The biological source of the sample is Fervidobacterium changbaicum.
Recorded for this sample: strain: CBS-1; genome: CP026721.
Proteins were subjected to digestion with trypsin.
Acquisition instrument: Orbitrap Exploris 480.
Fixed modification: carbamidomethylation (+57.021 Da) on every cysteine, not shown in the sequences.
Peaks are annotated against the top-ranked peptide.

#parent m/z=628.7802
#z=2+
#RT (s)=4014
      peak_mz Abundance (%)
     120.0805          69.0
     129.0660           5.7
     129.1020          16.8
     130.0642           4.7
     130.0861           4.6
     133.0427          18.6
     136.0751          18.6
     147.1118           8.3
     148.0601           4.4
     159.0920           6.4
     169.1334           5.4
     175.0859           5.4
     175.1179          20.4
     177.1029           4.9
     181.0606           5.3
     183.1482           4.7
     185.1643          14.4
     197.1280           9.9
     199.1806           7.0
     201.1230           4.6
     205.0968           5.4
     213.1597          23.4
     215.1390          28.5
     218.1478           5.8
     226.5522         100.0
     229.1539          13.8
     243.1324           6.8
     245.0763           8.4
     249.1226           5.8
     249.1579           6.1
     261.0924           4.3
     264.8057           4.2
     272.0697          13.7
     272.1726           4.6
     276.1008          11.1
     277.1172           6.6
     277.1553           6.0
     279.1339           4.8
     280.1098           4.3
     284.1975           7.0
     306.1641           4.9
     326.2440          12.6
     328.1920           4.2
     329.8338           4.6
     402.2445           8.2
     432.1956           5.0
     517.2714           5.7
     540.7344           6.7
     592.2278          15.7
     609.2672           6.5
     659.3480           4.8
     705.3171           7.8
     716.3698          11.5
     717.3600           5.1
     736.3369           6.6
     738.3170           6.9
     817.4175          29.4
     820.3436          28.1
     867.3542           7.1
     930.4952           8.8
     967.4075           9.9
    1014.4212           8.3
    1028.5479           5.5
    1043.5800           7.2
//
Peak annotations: 120.0805 [imm(F)], 129.1020 [y1-H2O], 130.0861 [y1-NH3], 147.1118 [y1], 201.1230 [y2-NH3], 215.1390 [a2], 218.1478 [y2], 243.1324 [b2], 609.2672 [y5], 738.3170 [y6], 867.3542 [y7], 1014.4212 [y8]
ID: EIFEEMEMAK
ID confidence: near certain, 99%
Chemical formula: C54H85N11O19S2
Intensity explained: 24%
Cleavages seen: 6 of 9
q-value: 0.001
Source protein: Sodium:calcium antiporter (CBS1_09505, A0ABX5QU10)
Location: 157-166
Protein's organism: Fervidobacterium changbaicum
Neutral mass: 1255.546 Da